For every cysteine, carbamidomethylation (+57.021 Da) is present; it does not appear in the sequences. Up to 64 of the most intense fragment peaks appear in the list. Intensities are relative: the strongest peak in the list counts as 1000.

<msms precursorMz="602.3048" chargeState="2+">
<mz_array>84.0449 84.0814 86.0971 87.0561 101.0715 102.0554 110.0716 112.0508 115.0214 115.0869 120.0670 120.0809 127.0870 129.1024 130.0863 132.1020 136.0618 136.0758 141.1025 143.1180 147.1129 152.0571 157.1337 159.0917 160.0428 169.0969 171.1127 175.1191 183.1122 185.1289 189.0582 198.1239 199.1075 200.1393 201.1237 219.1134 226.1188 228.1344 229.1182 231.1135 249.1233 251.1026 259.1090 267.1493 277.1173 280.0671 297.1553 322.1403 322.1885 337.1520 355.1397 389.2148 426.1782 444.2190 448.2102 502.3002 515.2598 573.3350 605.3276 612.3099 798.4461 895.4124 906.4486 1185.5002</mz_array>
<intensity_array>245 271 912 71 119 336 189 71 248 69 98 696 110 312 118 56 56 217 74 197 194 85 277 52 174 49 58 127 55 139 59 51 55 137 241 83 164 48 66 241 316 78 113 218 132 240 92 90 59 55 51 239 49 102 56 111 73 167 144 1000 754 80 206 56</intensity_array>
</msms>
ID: EFEPQAIGGGAK [0.99]
Mods: none
Precursor error: +1.6 ppm
Intensity explained: 49%
Cleavages seen: 6 of 11
Neutral mass: 1202.595 Da
Assigned peaks: 84.0449 (imm E-H2O), 84.0814 (imm K-NH3), 86.0971 (imm L/I), 101.0715 (imm Q), 102.0554 (a1), 120.0809 (imm F), 129.1024 (y1-H2O), 130.0863 (y1-NH3), 147.1129 (y1), 200.1393 (y2-H2O), 201.1237 (y2-NH3), 228.1344 (IGG internal), 249.1233 (a2), 259.1090 (b2-H2O), 277.1173 (b2), 297.1553 (PQA internal), 389.2148 (y5), 502.3002 (y6), 573.3350 (y7), 798.4461 (y9)

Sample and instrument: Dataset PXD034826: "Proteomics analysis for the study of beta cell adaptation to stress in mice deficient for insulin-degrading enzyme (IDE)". Origin (species): Mus musculus. The sample was digested using trypsin. The data come from timsTOF. Fragment peaks have been charge-reduced to 1+ wherever their charge could be determined.